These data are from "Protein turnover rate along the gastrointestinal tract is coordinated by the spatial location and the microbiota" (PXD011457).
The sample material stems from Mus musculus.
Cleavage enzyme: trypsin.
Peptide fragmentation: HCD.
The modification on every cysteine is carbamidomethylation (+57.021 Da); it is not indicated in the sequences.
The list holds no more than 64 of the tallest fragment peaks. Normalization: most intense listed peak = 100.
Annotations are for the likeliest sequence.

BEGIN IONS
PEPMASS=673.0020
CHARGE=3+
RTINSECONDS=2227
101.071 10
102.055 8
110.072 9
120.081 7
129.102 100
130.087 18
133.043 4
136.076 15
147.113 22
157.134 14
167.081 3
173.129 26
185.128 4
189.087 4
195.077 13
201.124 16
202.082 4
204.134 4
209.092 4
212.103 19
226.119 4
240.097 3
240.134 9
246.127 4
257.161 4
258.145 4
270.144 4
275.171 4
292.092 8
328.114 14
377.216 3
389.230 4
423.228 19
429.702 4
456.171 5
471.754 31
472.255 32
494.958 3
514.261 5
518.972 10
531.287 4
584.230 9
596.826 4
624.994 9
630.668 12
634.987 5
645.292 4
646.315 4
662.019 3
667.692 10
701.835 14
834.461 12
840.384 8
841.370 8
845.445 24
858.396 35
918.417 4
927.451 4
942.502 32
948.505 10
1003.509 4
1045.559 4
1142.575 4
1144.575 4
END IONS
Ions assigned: 147.113 (y1 +K), 275.171 (y2 +Q), 531.287 (y4 +QQ), 646.315 (y5 +D), 858.396 (y7 +PN[+0.9840]), 429.702 (y7^2+), 634.987 (y15^3+), 212.103 (b2 +NP), 918.417 (b7), 129.102 (y1-H2O), 130.087 (y1-NH3), 257.161 (y2-H2O), 258.145 (y2-NH3), 514.261 (y4-NH3), 840.384 (y7-H2O), 841.370 (y7-NH3), 195.077 (b2-NH3), 1142.575 (b9-NH3), 328.114 (int(PN[+0.9840]D)), 456.171 (int(PN[+0.9840]DQ)), 584.230 (int(PN[+0.9840]DQQ)), 101.071 (immonium Q), 133.043 (immonium C(cam)), 136.076 (immonium Y)
Putative peptide: NPNYIRCIKPN[+0.9840]DQQQK (highly likely)
Calculated monoisotopic mass: 2015.9847 Da; Error: -0.3 ppm; Bonds covered: 8 of 15; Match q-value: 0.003; Organism: Mus musculus; Order taken from the database: N3-C7, I8-K9, P10-N11